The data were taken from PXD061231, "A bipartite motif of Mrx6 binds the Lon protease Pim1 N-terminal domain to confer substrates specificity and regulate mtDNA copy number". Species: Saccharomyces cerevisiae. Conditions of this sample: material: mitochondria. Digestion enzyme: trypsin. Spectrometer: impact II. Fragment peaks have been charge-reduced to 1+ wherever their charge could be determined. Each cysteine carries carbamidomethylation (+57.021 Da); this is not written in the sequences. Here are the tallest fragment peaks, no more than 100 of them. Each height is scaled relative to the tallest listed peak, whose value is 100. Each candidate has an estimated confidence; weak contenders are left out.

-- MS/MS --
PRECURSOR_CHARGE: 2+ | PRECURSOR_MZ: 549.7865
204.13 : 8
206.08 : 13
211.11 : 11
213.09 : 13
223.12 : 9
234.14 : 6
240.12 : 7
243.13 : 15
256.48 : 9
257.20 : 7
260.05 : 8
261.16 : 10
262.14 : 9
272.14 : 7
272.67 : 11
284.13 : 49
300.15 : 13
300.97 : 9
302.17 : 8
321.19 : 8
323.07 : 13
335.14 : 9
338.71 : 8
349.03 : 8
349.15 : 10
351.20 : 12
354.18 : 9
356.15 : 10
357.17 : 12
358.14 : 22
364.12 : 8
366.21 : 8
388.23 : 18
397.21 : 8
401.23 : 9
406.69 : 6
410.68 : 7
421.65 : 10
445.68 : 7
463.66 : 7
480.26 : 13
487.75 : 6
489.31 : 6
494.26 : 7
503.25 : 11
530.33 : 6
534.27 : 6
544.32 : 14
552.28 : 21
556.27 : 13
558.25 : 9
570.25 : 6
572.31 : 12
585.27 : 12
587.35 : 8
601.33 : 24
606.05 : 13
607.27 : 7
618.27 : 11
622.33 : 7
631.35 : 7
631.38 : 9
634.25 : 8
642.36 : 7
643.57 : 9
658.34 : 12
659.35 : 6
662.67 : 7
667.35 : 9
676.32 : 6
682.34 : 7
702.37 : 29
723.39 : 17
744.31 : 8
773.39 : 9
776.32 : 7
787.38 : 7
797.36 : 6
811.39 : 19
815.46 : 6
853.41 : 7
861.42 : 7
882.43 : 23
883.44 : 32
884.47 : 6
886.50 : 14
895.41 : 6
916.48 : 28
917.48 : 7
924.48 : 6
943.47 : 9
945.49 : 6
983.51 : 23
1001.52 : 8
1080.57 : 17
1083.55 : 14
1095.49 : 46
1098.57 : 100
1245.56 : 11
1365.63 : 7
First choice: PDALTPEEVK
Certainty: 90%
Molecular formula: C48H79N11O18 | Theoretical neutral mass: 1097.5605 Da | Intensity explained: 16% | Backbone bonds with an ion: 6 of 9 | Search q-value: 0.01 | Protein: C-1-tetrahydrofolate synthase, mitochondrial (MIS1, P09440) | Location: 536-545 | Precursor neutral mass: 1097.558 Da | Termini: one end was not made by the enzyme | Order not shown by the fragments: P6-E8, V9-K10
Marked peaks:
ion	m/z
y5	601.33
y6	702.37
y7	815.46
y8	886.50
y9	1001.52
b2	213.09
b3	284.13
b4	397.21
b8	853.41
y9-H2O	983.51
b5-H2O	480.26